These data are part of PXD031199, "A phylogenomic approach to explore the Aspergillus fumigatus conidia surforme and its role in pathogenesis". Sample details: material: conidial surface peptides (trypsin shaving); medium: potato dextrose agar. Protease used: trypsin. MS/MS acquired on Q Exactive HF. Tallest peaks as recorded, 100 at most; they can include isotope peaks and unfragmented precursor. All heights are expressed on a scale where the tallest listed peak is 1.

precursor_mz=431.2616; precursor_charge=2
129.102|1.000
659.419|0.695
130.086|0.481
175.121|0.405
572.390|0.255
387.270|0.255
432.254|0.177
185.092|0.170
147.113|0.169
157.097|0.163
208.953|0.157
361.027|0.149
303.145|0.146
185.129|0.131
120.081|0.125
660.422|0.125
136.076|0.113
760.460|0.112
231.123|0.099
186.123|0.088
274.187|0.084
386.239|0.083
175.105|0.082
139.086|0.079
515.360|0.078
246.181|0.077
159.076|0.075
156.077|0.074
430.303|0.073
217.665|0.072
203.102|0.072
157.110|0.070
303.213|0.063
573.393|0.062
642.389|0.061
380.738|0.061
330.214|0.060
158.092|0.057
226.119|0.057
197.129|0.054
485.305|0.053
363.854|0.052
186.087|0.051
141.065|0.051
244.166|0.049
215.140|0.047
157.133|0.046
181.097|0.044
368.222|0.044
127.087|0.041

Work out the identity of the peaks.
y6 659.42; y1 175.12; y5 572.39; y3 387.27; b2-H2O 185.09; y6 isotope 660.42; y7 760.46; y2 274.19; SGKL internal 386.24; a2 175.11; y4 515.36; b2 203.10; y1-H2O 157.11; y5 isotope 573.39; y6-NH3 642.39; y7++ 380.74; y6++ 330.21; y1-NH3 158.09

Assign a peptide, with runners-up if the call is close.
TTSGKLVR - very strong, 99%

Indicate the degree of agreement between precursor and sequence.
Expected m/z 431.2613; deviation +0.8 ppm.

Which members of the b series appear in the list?
b2.

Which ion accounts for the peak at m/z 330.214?
The identity of the m/z 330.214 peak is y6++: the last 6 residues (SGKLVR), charge 2+.

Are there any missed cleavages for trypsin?
1, namely after K5.